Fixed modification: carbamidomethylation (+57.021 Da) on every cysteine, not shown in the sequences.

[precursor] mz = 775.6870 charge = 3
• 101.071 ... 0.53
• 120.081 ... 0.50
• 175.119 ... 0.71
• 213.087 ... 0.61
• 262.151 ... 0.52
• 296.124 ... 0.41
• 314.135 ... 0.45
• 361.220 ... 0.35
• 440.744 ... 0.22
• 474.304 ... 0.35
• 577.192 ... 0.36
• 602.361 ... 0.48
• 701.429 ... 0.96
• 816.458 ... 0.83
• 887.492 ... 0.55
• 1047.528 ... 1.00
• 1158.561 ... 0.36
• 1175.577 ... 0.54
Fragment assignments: 175.12 [y1 +R], 262.15 [y2 +S], 361.22 [y3 +V], 474.30 [y4 +L], 602.36 [y5 +Q], 701.43 [y6 +V], 816.46 [y7 +D], 887.49 [y8 +A], 1047.53 [y9 +C], 1175.58 [y10 +Q], 577.19 [b5], 1158.56 [y10-NH3], 213.09 [b2-CH4SO], 296.12 [internal-PDT-H2O], 314.14 [internal-PDT], 101.07 [imm(Q)], 120.08 [imm(F)]
Match: M(+15.99)ENGEFPDTIQCADVQLVSR [secure]
Modifications: oxidation on M1 | Calculated monoisotopic mass: 2324.0413 Da | Mass error: -0.9 ppm | Intensity explained: 98% | Bond coverage: 11 of 19 | Species: Rattus norvegicus | Precursor neutral mass: 2324.039 Da

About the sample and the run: In terms of species, the sample is from Rattus norvegicus. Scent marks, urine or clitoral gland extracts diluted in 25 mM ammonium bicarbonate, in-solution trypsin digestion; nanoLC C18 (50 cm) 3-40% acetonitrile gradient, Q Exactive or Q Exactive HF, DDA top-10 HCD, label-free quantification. Sample details: method: nanoLC-MS/MS, data-dependent acquisition, label-free. Enzyme used for proteolysis: trypsin.